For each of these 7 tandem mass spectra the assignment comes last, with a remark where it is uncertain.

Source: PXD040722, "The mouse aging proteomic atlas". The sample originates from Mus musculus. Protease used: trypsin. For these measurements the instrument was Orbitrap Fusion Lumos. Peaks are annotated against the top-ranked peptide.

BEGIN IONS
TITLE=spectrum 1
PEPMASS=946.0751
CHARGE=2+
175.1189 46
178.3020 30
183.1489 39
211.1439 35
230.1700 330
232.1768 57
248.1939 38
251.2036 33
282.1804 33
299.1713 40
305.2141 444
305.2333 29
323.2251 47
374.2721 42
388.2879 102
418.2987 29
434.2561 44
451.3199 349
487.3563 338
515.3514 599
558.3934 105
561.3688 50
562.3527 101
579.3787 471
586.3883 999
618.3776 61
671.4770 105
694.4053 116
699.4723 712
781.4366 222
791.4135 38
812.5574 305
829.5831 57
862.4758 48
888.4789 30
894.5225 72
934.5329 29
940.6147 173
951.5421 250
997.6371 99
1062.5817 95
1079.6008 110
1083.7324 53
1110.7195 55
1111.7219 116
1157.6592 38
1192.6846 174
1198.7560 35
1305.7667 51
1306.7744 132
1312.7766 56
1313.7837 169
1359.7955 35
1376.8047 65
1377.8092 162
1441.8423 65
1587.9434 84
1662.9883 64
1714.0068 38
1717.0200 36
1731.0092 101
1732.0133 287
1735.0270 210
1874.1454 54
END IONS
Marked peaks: 451.3199 y1 | 579.3787 y2 | 694.4053 y3 | 781.4366 y4 | 894.5225 y5 | 951.5421 y6 | 1079.6008 y7 | 1192.6846 y8 | 1305.7667 y9 | 1376.8047 y10 | 515.3514 b2 | 586.3883 b3 | 699.4723 b4 | 812.5574 b5 | 940.6147 b6 | 997.6371 b7 | 1110.7195 b8 | 1312.7766 b10 | 561.3688 y2-H2O | 562.3527 y2-NH3 | 1062.5817 y7-NH3 | 374.2721 a1 | 487.3563 a2 | 558.3934 a3 | 671.4770 a4 | 299.1713 internal-LQG | 305.2141 whole tag
Candidates:
- (tmtpro)-PIAILQGLSDQK(tmtpro)	near certain
Elemental formula: C73[13C]14H149N17[15N]4O24
Species: Mus musculus
Neutral mass: 1890.136 Da
Residues whose order the peaks leave open: P1-I2

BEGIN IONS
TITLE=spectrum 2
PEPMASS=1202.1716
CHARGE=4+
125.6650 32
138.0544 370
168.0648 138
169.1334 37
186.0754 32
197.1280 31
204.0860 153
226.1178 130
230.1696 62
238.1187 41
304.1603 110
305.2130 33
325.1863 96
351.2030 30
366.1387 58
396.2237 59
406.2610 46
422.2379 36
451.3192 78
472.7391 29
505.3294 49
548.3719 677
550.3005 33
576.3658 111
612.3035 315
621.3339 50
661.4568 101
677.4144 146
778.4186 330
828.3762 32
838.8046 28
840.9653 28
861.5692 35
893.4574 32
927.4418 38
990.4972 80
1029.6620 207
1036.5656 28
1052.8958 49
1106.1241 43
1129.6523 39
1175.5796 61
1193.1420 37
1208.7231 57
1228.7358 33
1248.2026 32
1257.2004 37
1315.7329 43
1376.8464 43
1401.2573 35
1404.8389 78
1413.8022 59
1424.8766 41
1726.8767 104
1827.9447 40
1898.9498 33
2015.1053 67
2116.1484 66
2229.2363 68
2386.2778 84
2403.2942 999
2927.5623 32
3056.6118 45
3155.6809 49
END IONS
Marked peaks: 451.3192 y1 | 548.3719 y2 | 661.4568 y3 | 861.5692 y5 | 1029.6620 y7 | 1424.8766 y11 | 1208.7231 b5 | 1404.8389 b7 | 2015.1053 b12 | 2116.1484 b13 | 2229.2363 b14 | 2927.5623 b21 | 3056.6118 b22 | 3155.6809 b23 | 1106.1241 b14-H2O²⁺ | 1376.8464 a7 | 325.1863 internal-VPQ | 396.2237 internal-PVQA | 422.2379 internal-PVPQ | 550.3005 internal-PQPVQ | 621.3339 internal-PQPVQA | 305.2130 whole tag
Candidates:
- (tmtpro)-DREAK(tmtpro)PVPQEQQTLPSVSAEQEVPQPVQAPASLLPK(tmtpro) with an M+1 precursor	very likely
- (tmtpro)-DREAK(tmtpro)PVPQEQQTLPSVSAEQEVPQ(deam)PVQAPASLLPK(tmtpro)	long shot
The extra dalton could be deamidation or an isotope peak.
Elemental formula: C194[13C]21H354N50[15N]6O66
Species: Mus musculus
Neutral mass: 4804.657 Da (M+1 peak)
Residues whose order the peaks leave open: D1-K5, P6-V7, P8-Q12, P15-Q21, P24-Q25, P26-A29, P30-A31, S32-L33

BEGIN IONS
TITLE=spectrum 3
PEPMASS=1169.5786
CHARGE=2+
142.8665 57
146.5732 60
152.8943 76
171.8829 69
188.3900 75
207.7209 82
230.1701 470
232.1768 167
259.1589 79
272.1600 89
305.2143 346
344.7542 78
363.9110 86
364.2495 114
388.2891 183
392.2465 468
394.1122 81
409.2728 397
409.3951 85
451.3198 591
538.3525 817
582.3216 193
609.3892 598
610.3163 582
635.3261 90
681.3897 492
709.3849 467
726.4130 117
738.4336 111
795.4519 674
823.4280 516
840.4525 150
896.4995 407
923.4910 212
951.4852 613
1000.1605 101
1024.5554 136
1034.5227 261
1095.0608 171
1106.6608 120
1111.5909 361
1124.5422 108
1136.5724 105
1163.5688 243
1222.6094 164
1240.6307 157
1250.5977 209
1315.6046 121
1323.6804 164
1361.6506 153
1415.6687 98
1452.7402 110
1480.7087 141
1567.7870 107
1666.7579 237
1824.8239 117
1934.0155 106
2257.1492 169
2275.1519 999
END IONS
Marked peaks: 451.3198 y1 | 538.3525 y2 | 609.3892 y3 | 738.4336 y4 | 795.4519 y5 | 896.4995 y6 | 1024.5554 y7 | 1111.5909 y8 | 1240.6307 y9 | 392.2465 b1 | 610.3163 b2 | 709.3849 b3 | 823.4280 b4 | 951.4852 b5 | 1034.5227 b6-CH4SO | 1163.5688 b7-CH4SO | 1250.5977 b8-CH4SO | 364.2495 a1 | 582.3216 a2 | 681.3897 a3 | 923.4910 a5 | 305.2143 whole tag
Candidates:
- (tmtpro)-SW(diox)VNQM(ox)ESQTGEASK(tmtpro)	very likely
Elemental formula: C85[13C]14H158N22[15N]4O36S
Species: Mus musculus
Neutral mass: 2337.143 Da
Residues whose order the peaks leave open: none

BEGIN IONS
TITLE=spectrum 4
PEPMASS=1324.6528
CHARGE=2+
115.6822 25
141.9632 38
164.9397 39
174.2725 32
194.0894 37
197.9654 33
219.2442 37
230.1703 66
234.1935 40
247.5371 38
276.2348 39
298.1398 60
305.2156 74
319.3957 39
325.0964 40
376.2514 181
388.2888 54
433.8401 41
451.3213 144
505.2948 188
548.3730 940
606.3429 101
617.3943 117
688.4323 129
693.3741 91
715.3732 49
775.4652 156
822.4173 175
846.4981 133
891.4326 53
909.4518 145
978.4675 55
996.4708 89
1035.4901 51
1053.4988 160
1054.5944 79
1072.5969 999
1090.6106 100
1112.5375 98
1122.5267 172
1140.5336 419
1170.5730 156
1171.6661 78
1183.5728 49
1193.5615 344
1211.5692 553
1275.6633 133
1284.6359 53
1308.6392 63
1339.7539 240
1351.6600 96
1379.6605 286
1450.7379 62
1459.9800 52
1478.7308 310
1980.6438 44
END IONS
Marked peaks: 451.3213 y1 | 548.3730 y2 | 715.3732 y3 | 1170.5730 y8 | 978.4675 y17²⁺ | 376.2514 b1 | 505.2948 b2 | 606.3429 b3 | 693.3741 b4 | 822.4173 b5 | 909.4518 b6 | 1053.4988 b8 | 1140.5336 b9 | 1211.5692 b10 | 1379.6605 b12 | 1478.7308 b13 | 617.3943 y3-H3PO4 | 688.4323 y4-H3PO4 | 775.4652 y5-H3PO4 | 846.4981 y6-H3PO4 | 1072.5969 y8-H3PO4 | 1171.6661 y9-H3PO4 | 1339.7539 y11-H3PO4 | 891.4326 b6-H2O | 1035.4901 b8-H2O | 1122.5267 b9-H2O | 1193.5615 b10-H2O | 1112.5375 a9 | 1183.5728 a10 | 1351.6600 a12 | 1450.7379 a13 | 1275.6633 prec-H3PO4²⁺ | 298.1398 internal-PEA | 305.2156 whole tag
Candidates:
- (tmtpro)-AETSESSGSAPAVPEASAS(ph)PK(tmtpro)	near certain
Elemental formula: C96[13C]14H181N24[15N]4O44P
Species: Mus musculus
Neutral mass: 2647.291 Da
Residues whose order the peaks leave open: S7-G8, P11-A12, P14-A18

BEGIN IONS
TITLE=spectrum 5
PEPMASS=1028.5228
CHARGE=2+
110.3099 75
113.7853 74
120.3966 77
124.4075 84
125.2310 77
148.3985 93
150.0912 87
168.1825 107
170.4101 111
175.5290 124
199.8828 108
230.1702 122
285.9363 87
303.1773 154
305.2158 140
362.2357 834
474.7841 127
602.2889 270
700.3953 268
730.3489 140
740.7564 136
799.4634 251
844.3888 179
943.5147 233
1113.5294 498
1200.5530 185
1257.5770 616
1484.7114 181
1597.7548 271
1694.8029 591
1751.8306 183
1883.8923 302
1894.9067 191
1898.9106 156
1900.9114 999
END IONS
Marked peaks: 303.1773 y3 | 602.2889 y6 | 730.3489 y8 | 844.3888 y9 | 1113.5294 y12 | 1200.5530 y13 | 1257.5770 y14 | 1484.7114 y17 | 1597.7548 y18 | 1694.8029 y19 | 362.2357 b1 | 700.3953 b5 | 799.4634 b6 | 943.5147 b8 | 305.2158 whole tag
Candidates:
- (tmtpro)-GPP(ox)GAVGSP(ox)GVNGAP(ox)GEAGR	likely
Neutral mass: 2055.031 Da

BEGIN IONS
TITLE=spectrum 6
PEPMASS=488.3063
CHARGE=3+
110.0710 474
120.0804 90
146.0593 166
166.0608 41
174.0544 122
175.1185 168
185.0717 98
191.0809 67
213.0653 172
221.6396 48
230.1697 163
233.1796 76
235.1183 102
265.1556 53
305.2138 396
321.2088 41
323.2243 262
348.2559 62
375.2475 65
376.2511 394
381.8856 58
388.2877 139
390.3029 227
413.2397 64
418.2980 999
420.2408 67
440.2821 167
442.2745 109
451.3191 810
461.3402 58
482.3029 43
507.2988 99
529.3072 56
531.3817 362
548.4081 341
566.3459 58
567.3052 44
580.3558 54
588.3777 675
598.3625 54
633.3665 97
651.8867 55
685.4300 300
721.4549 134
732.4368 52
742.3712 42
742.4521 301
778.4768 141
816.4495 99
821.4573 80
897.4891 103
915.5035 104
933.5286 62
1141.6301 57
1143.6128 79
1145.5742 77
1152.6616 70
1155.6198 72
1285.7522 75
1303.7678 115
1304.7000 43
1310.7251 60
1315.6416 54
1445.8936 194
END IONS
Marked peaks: 451.3191 y1 | 588.3777 y2 | 685.4300 y3 | 742.4521 y4 | 418.2980 b1 | 531.3817 b2 | 721.4549 b3 | 778.4768 b4 | 915.5035 y5-NH3 | 390.3029 a1 | 482.3029 prec-H2O³⁺ | 235.1183 internal-PH | 110.0710 immonium H | 305.2138 whole tag
Candidates:
- (tmtpro)-LIW(kyn)GPHK(tmtpro)	very likely
Elemental formula: C57[13C]14H113N13[15N]4O15
Species: Mus musculus
Neutral mass: 1461.897 Da
Residues whose order the peaks leave open: none

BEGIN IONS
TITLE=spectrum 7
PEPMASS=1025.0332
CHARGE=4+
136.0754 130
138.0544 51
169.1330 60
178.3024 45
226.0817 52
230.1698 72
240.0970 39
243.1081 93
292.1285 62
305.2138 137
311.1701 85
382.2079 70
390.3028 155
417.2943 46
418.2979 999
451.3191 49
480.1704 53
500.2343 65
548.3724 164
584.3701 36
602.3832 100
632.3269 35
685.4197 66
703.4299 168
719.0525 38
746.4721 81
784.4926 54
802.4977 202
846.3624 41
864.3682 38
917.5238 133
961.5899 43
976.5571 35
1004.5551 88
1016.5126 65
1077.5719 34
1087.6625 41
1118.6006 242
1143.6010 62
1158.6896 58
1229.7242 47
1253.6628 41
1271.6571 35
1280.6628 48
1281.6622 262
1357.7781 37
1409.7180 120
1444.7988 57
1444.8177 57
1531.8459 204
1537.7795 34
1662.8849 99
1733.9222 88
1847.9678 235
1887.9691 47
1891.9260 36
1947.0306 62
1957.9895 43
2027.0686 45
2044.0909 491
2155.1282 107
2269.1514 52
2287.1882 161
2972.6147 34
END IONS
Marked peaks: 451.3191 y1 | 548.3724 y2 | 746.4721 y4 | 1087.6625 y7 | 1158.6896 y8 | 1229.7242 y9 | 1357.7781 y10 | 1444.8177 y11 | 1531.8459 y12 | 1662.8849 y13 | 1733.9222 y14 | 1847.9678 y15 | 1947.0306 y16 | 2044.0909 y17 | 1143.6010 y19²⁺ | 418.2979 b1 | 602.3832 b3 | 703.4299 b4 | 802.4977 b5 | 917.5238 b6 | 1004.5551 b7 | 1118.6006 b8 | 1281.6622 b9 | 1409.7180 b10 | 1537.7795 b11 | 2027.0686 y17-NH3 | 2155.1282 y18-NH3 | 1077.5719 y18-H2O²⁺ | 2269.1514 y19-NH3 | 1271.6571 y22-NH3²⁺ | 584.3701 b3-H2O | 685.4197 b4-H2O | 784.4926 b5-H2O | 390.3028 a1 | 976.5571 a7 | 1253.6628 a9 | 243.1081 internal-NQ | 292.1285 internal-YQ | 311.1701 internal-PVN | 382.2079 internal-PVNA | 480.1704 internal-DSNY | 500.2343 internal-PSTVD | 136.0754 immonium Y | 305.2138 whole tag
Candidates:
- (tmtpro)-IPSTVDSNYQQSSVNQPVNAMSSQAANARPTPK(tmtpro) with an M+1 precursor	near certain
Elemental formula: C161[13C]14H285N47[15N]4O59S
Species: Mus musculus
Neutral mass: 4096.104 Da (M+1 peak)
Residues whose order the peaks leave open: P2-S3, S12-V14, N15-Q16, N27-R29, P30-T31